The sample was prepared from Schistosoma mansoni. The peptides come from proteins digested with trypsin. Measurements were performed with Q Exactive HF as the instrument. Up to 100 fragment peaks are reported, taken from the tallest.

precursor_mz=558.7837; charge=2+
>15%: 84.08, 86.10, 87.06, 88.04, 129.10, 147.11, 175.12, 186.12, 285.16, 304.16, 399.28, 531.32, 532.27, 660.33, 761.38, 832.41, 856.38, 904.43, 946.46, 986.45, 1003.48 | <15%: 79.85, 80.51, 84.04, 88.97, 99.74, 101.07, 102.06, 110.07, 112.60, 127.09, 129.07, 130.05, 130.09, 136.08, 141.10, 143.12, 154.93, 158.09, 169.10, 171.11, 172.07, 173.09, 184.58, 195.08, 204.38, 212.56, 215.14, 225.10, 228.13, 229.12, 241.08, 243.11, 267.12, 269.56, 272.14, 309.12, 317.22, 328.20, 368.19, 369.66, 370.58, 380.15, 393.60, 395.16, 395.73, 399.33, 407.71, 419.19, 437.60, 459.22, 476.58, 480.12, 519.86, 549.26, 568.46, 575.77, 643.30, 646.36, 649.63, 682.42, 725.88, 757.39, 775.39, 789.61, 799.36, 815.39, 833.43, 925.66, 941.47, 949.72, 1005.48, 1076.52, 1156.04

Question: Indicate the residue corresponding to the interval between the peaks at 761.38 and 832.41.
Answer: Gap 71.03: alanine (A), residue mass 71.04.

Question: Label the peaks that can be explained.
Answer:
  175.12 y1
  304.16 y2
  419.19 y3
  532.27 y4
  660.33 y5
  761.38 y6
  832.41 y7
  946.46 y8
  1003.48 y9
  171.11 b2
  285.16 b3
  158.09 y1-NH3
  643.30 y5-NH3
  815.39 y7-NH3
  407.71 y7-H2O++
  986.45 y9-NH3
  143.12 a2
  172.07 int GN
  173.09 int AT
  229.12 int LD
  243.11 int GNA
  84.04 imm E-H2O
  86.10 imm L/I
  87.06 imm N
  88.04 imm D
  101.07 imm Q
  102.06 imm E

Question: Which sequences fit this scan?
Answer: LGNATQLDER
Confidence: 99%